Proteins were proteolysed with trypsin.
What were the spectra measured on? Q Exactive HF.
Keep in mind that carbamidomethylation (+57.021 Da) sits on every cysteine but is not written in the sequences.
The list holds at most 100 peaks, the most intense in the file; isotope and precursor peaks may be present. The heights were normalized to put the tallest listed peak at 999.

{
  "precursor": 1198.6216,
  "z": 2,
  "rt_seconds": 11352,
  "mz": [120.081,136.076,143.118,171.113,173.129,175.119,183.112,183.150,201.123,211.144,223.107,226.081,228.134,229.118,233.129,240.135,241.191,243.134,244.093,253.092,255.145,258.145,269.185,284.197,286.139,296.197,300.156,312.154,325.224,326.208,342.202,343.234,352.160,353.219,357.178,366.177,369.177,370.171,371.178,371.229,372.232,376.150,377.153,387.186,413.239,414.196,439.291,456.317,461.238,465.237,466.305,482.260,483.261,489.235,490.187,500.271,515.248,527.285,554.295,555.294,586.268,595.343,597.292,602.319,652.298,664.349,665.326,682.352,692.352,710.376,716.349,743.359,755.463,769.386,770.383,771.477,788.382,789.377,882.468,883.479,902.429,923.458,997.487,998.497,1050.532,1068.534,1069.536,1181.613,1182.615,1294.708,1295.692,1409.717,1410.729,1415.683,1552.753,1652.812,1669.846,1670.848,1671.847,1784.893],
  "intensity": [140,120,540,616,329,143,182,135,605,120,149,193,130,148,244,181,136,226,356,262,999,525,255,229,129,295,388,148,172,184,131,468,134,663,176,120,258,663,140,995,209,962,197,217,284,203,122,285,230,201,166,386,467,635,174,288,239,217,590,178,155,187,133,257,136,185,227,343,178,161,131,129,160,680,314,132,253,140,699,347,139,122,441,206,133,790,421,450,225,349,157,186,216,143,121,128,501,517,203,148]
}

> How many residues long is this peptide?
Length: 22 residues.

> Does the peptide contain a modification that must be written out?
No, none.

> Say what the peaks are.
[(255.15, "y2 +HV"), (370.17, "y3 +D"), (483.26, "y4 +L"), (554.30, "y5 +A"), (682.35, "y6 +Q"), (769.39, "y7 +S"), (882.47, "y8 +L"), (997.49, "y9 +D"), (1068.53, "y10 +A"), (1181.61, "y11 +I"), (1294.71, "y12 +L"), (1409.72, "y13 +D"), (1669.85, "y15 +PY"), (201.12, "b2 +LS"), (371.23, "b4 +IG"), (352.16, "y3-H2O"), (664.35, "y6-H2O"), (665.33, "y6-NH3"), (1050.53, "y10-H2O"), (1652.81, "y15-NH3"), (183.11, "b2-H2O"), (296.20, "b3-H2O"), (353.22, "b4-H2O"), (466.31, "b5-H2O"), (595.34, "b6-H2O"), (710.38, "b7-NH3"), (173.13, "a2"), (343.23, "a4"), (143.12, "internal IG-CO"), (171.11, "internal IG"), (226.08, "internal EN-H2O"), (229.12, "internal DL"), (240.14, "internal SIG-H2O"), (243.13, "internal IE"), (244.09, "internal EN"), (253.09, "internal DH"), (258.15, "internal SIG"), (284.20, "internal IGI"), (300.16, "internal GIE"), (342.20, "internal DLI"), (357.18, "internal IEN"), (366.18, "internal LDH"), (376.15, "internal PYD"), (387.19, "internal ADLS"), (413.24, "internal IGIE"), (414.20, "internal GIEN"), (489.24, "internal PYDL"), (602.32, "internal PYDLI"), (136.08, "imm(Y)"), (371.18, "y3 iso1"), (372.23, "b4 iso1"), (377.15, "internal PYD iso1"), (555.29, "y5 iso1"), (770.38, "y7 iso1"), (883.48, "y8 iso1"), (998.50, "y9 iso1"), (1069.54, "y10 iso1"), (1182.62, "y11 iso1"), (1410.73, "y13 iso1"), (1670.85, "y15 iso1"), (1671.85, "y15 iso2")]

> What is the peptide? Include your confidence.
LSIGIENPYDLIADLSQALDHV (very strong)

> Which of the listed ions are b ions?
b2 and b4.